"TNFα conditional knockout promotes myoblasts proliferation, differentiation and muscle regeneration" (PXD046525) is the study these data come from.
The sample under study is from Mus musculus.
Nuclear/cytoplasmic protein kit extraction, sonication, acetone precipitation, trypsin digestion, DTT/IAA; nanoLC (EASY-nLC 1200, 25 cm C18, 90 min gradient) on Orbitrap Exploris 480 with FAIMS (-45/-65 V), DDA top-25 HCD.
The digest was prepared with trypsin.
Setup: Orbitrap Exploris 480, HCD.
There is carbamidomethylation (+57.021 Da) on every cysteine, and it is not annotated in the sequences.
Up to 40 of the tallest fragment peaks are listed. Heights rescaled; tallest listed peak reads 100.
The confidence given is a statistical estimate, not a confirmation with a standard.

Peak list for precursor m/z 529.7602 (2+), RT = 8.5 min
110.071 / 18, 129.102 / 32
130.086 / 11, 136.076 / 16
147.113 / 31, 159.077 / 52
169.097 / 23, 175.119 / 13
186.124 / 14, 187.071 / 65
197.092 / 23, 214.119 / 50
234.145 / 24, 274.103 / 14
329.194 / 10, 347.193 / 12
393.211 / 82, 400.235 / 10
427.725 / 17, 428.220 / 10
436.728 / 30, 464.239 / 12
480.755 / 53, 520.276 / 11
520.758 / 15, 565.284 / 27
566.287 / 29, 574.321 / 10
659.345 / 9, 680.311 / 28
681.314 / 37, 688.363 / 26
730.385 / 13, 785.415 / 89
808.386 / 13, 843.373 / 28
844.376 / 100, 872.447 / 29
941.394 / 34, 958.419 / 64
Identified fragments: 129.102 (y1-H2O) | 130.086 (y1-NH3) | 147.113 (y1) | 159.077 (a2) | 187.071 (b2) | 274.103 (b3) | 347.193 (y3) | 393.211 (y7²⁺) | 427.725 (y8-H2O²⁺) | 436.728 (y8²⁺) | 520.758 (precursor-H2O²⁺) | 574.321 (y5) | 688.363 (y6) | 785.415 (y7) | 872.447 (y8)
Best candidate: DASPNQVAEK (prob. 0.99)
Chemical formula: C43H71N13O18; Mass error: +1.7 ppm; Explained intensity: 44%; Backbone bonds with an ion: 6 of 9; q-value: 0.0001; Observed mass: 1057.506 Da
Probable co-eluting peptide: VNYDTTESK (2+), giving 214.119 (b2) | 234.145 (y2) | 464.239 (y4) | 565.284 (y5) | 680.311 (y6) | 843.373 (y7)